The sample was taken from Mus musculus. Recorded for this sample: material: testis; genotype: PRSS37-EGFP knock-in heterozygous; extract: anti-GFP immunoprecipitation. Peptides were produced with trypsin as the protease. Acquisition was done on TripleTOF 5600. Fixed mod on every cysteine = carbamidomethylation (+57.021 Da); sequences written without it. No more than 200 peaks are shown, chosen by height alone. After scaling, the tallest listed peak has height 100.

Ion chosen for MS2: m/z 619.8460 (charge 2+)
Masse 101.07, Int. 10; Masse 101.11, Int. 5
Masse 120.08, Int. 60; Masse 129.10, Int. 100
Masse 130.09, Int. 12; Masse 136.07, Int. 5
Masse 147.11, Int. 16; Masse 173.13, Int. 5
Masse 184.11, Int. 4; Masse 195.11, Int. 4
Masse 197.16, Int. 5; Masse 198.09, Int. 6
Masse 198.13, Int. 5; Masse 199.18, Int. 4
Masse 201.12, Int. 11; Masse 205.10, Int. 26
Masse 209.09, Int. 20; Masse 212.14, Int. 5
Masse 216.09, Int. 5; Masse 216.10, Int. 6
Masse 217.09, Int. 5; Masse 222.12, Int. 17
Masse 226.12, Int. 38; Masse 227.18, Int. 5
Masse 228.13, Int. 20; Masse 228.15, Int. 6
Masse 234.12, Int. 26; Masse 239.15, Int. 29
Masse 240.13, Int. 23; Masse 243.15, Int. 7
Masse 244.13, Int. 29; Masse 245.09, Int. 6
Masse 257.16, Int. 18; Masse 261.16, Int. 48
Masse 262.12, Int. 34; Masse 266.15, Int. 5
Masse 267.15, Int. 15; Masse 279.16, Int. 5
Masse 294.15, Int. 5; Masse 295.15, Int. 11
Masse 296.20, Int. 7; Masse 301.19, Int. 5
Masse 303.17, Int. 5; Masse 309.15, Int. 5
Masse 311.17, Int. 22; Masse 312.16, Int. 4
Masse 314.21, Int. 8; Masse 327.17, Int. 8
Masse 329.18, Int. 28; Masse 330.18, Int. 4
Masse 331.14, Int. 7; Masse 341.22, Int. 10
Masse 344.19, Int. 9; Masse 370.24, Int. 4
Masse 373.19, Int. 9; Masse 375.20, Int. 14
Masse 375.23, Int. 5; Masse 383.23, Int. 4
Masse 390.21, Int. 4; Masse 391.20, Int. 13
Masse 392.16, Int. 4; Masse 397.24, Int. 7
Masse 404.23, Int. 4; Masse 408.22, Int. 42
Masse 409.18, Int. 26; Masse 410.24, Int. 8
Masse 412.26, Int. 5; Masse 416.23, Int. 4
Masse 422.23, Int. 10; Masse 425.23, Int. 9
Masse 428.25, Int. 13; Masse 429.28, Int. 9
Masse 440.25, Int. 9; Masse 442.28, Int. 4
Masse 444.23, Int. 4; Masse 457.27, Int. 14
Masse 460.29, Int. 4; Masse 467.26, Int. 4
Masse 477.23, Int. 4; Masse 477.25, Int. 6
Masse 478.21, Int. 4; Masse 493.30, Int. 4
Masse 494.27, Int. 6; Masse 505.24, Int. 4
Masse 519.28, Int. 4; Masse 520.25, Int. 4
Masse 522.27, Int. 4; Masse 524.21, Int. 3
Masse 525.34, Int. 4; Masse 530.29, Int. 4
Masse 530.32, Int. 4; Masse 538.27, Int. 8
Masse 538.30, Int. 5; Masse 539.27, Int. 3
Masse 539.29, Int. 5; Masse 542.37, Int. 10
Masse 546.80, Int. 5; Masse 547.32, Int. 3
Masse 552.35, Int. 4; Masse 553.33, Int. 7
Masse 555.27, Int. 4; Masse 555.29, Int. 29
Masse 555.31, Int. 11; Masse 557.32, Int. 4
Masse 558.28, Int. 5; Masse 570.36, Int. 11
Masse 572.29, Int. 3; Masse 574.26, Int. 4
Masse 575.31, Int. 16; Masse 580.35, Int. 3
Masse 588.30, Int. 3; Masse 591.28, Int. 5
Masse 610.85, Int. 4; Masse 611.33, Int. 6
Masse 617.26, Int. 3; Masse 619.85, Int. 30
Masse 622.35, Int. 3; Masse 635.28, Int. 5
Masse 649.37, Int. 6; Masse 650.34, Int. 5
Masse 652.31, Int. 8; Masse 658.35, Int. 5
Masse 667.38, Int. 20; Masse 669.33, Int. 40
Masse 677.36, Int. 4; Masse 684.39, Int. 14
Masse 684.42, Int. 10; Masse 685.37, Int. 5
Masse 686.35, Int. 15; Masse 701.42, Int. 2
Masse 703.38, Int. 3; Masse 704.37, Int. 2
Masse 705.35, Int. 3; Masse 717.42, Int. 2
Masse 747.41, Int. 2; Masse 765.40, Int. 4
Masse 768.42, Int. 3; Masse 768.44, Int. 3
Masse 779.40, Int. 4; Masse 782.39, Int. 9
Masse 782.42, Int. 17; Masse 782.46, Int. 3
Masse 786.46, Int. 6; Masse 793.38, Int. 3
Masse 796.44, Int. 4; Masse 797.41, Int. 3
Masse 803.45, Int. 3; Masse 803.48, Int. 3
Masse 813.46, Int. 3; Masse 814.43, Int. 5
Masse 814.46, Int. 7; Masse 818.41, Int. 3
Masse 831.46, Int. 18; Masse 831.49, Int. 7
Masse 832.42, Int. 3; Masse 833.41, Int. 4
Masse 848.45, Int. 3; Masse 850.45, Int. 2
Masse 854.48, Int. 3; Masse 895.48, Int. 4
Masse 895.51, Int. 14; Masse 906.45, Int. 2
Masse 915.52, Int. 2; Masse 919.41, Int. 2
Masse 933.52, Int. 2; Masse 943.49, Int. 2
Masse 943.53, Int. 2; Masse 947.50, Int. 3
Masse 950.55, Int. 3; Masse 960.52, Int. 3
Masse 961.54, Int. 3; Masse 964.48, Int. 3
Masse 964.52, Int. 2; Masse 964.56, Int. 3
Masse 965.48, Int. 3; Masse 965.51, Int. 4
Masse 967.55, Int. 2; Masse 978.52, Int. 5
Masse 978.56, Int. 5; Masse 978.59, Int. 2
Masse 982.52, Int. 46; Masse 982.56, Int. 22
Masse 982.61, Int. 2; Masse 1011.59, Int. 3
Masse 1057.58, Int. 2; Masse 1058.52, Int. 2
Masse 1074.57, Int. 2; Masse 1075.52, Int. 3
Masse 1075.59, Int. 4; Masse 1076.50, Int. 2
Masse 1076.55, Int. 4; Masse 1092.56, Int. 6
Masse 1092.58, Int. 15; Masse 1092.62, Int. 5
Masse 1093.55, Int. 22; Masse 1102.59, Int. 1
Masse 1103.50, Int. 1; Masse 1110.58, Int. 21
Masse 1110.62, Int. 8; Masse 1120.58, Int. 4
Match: KQSLINFFNK
Confidence in the match: very strong
Other candidates: -
Mods: none | Precursor mass error: -3.6 ppm | Intensity explained: 62% | Bonds covered: 9 of 9 | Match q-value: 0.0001 | Protein's organism: Mus musculus | Neutral mass: 1237.677 Da
Peak assignments:
m/z 147.11: y1
m/z 261.16: y2
m/z 408.22: y3
m/z 555.29: y4
m/z 669.33: y5
m/z 782.42: y6
m/z 895.51: y7
m/z 982.52: y8
m/z 1110.58: y9
m/z 257.16: b2
m/z 344.19: b3
m/z 457.27: b4
m/z 570.36: b5
m/z 684.39: b6
m/z 831.46: b7
m/z 416.23: b7 2+
m/z 978.56: b8
m/z 1092.58: b9
m/z 546.80: b9 2+
m/z 129.10: y1-H2O
m/z 130.09: y1-NH3
m/z 243.15: y2-H2O
m/z 244.13: y2-NH3
m/z 390.21: y3-H2O
m/z 391.20: y3-NH3
m/z 538.27: y4-NH3
m/z 652.31: y5-NH3
m/z 765.40: y6-NH3
m/z 964.52: y8-H2O
m/z 965.51: y8-NH3
m/z 1093.55: y9-NH3
m/z 239.15: b2-H2O
m/z 240.13: b2-NH3
m/z 327.17: b3-NH3
m/z 440.25: b4-NH3
m/z 552.35: b5-H2O
m/z 553.33: b5-NH3
m/z 667.38: b6-NH3
m/z 813.46: b7-H2O
m/z 814.46: b7-NH3
m/z 960.52: b8-H2O
m/z 1074.57: b9-H2O
m/z 101.11: a1
m/z 429.28: a4
m/z 542.37: a5
m/z 610.85: parent-H2O 2+
m/z 611.33: parent-NH3 2+
m/z 619.85: parent 2+
m/z 173.13: SL-CO internal
m/z 199.18: LI-CO internal
m/z 201.12: SL internal
m/z 227.18: LI internal
m/z 228.13: IN internal
m/z 234.12: NF-CO internal
m/z 262.12: NF internal
m/z 267.15: FF-CO internal
m/z 295.15: FF internal
m/z 296.20: SLI-H2O internal
m/z 311.17: QSL-H2O internal
m/z 314.21: SLI internal
m/z 329.18: QSL internal
m/z 341.22: LIN internal
m/z 375.20: INF internal
m/z 409.18: NFF internal
m/z 428.25: SLIN internal
m/z 522.27: INFF internal
m/z 120.08: imm. F
m/z 539.27: y4-NH3 M+1